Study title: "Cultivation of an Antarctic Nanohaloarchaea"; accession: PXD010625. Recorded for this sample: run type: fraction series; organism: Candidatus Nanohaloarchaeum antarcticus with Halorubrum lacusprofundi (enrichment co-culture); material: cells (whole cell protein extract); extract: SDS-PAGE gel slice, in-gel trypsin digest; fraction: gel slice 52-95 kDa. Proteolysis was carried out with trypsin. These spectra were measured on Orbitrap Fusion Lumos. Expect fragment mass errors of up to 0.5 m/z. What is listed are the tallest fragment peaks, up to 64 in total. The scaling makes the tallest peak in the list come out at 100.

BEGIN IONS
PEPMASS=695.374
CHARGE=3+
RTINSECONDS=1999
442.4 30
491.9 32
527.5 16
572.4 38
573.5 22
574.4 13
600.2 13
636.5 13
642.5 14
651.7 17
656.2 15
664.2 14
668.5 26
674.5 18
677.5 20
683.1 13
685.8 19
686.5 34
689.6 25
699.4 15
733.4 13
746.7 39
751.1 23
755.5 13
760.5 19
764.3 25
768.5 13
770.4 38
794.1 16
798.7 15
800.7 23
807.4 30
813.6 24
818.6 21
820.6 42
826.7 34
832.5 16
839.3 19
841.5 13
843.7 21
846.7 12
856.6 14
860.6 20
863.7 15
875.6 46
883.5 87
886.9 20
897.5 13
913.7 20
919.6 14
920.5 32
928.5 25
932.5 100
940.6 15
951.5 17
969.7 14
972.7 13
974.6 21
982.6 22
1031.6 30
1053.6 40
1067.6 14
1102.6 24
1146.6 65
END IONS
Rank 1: RAEVGADALVAVGGGSSLDIAR (99%)
Molecular formula: C87H150N28O31; Calculated monoisotopic mass: 2083.1022 Da; Intensity explained: 37%; Bond coverage: 11 of 21; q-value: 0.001; Observed mass: 2083.100 Da
Peak assignments: y10 at 932.5 | b9 at 883.5 | y9 at 875.6 | b11 at 1053.6 | b8 at 770.4 | b10^2 at 491.9 | b9^2 at 442.4 | y11 at 1031.6 | p-18^3 at 689.6 | y12 at 1102.6 | y16^2 at 751.1 | b10 at 982.6 | y8 at 818.6 | y6 at 674.5 | b11^2 at 527.5 | b19^2 at 863.7 | b7 at 699.4